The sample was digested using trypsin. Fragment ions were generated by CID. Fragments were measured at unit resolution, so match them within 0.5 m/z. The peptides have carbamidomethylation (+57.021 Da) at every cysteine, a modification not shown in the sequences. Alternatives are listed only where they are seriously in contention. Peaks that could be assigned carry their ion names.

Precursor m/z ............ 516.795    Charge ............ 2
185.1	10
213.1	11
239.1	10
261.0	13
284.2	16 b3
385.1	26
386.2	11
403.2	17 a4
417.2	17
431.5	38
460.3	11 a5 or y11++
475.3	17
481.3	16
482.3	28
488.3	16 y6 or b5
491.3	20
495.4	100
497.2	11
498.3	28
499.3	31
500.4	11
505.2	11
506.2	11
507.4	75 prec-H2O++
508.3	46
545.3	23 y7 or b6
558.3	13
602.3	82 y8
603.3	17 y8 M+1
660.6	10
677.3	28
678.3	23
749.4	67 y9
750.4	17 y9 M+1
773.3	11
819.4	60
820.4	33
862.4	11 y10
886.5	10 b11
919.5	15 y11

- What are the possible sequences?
  IGLFGGGAGVGK [very strong]

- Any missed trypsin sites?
  It has none.

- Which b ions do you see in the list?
  b3 and b11.

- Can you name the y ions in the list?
  y8, y9, y10 and y11.